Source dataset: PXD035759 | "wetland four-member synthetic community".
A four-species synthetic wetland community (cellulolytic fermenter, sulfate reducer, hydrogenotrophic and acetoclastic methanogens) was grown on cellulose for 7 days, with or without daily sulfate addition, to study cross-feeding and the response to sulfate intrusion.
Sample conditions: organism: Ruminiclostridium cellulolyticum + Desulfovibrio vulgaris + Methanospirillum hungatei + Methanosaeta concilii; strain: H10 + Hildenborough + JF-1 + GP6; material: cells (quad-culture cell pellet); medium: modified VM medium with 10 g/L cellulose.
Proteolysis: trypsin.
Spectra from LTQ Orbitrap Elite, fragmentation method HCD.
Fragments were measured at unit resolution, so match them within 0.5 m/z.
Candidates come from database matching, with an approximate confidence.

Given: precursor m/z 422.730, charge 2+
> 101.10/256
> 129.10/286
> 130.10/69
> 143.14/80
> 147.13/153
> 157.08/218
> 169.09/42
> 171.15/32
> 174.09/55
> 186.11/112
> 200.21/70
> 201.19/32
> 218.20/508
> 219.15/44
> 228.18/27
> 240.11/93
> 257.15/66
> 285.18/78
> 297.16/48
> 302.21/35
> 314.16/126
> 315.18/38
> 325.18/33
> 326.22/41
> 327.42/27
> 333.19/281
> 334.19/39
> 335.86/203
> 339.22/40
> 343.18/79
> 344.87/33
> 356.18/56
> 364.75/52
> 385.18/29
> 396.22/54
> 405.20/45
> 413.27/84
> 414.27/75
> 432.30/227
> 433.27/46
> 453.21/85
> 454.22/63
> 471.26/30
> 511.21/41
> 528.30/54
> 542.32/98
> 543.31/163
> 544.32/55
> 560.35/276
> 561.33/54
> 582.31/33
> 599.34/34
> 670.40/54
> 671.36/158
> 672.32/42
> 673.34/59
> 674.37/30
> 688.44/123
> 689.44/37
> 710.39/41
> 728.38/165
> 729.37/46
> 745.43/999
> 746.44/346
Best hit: VGQQVDAK
Confidence in the match: 99%
Theoretical neutral mass: 843.4450 Da | Share of listed intensity explained: 70% | Backbone bonds with an ion: 7 of 7 | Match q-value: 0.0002 | Source protein: 4-hydroxy-3-methylbut-2-enyl diphosphate reductase (ispH, B8I2T6) | Species: Ruminiclostridium cellulolyticum | Neutral mass: 843.445 Da
Fragment assignments:
- y_1 +K, 147.13
- y_2 +A, 218.20
- y_3 +D, 333.19
- y_4 +V, 432.30
- y_5 +Q, 560.35
- y_6 +Q, 688.44
- y_7 +G, 745.43
- b_2 +VG, 157.08
- b_3 +Q, 285.18
- b_4 +Q, 413.27
- y_2-H2O, 200.21
- y_5-H2O, 542.32
- y_5-NH3, 543.31
- y_6-NH3, 671.36
- y_6-H2O(2+), 335.86
- y_7-NH3, 728.38
- b_4-NH3, 396.22
- a_3, 257.15
- a_6, 599.34
- a_2 or y_1-H2O, 129.10
- y_4 isotope, 433.27
- y_5-NH3 isotope, 544.32
- y_5 isotope, 561.33
- y_6-NH3 isotope, 672.32
- y_6 isotope, 689.44
- y_7-NH3 isotope, 729.37
- y_7 isotope, 746.44